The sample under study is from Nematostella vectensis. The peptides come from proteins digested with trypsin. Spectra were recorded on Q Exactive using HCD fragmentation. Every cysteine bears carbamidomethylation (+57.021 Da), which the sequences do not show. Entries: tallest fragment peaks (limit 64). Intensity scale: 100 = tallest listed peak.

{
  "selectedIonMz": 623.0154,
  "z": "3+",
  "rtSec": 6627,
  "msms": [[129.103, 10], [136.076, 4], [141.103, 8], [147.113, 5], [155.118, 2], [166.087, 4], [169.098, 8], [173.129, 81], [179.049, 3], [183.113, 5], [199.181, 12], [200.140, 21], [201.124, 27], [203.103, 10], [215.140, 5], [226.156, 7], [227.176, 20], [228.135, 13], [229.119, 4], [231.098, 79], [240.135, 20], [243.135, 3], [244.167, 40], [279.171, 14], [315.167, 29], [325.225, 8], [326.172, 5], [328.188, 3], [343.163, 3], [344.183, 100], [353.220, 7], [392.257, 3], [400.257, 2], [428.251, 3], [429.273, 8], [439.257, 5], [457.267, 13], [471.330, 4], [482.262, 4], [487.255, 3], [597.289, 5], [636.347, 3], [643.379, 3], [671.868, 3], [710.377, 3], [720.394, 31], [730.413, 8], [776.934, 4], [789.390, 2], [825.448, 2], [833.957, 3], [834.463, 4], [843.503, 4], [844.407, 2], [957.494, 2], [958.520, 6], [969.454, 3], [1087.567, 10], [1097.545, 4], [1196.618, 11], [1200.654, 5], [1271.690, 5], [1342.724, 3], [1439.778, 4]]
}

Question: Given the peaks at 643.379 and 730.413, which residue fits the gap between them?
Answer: gap=87.034; residue=serine (S); residue mass=87.032

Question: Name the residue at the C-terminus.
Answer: It is lysine (K).

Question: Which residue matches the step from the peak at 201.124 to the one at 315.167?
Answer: Here the gap is 114.043, a match for asparagine (N) with its residue mass of 114.043.

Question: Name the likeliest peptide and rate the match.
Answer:
1. SLNLPAAIEDLSGDKVPK	confident, 99%

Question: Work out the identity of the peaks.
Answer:
147.113,y1
244.167,y2
471.330,y4
643.379,y6
730.413,y7
843.503,y8
958.520,y9
1087.567,y10
1200.654,y11
1271.690,y12
636.347,y12²⁺
1342.724,y13
671.868,y13²⁺
1439.778,y14
720.394,y14²⁺
776.934,y15²⁺
833.957,y16²⁺
201.124,b2
315.167,b3
428.251,b4
129.103,y1-H2O
226.156,y2-H2O
325.225,y3-H2O
825.448,y16-NH3²⁺
183.113,b2-H2O
173.129,a2
400.257,a4
240.135,internal PAA
353.220,internal LPAA
482.262,internal PAAIE
597.289,internal PAAIED
834.463,y16²⁺ M+1

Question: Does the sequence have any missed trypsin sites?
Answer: 1, namely after K15.

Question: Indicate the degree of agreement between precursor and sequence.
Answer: The computed m/z is 623.0106; the error is therefore +7.8 ppm.

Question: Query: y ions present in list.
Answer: y1, y2, y4, y6, y7, y8, y9, y10, y11, y12, y13, y14, y15 and y16.

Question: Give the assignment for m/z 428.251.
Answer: The peak at m/z 428.251 is b4: the first 4 residues (SLNL), charge 1+.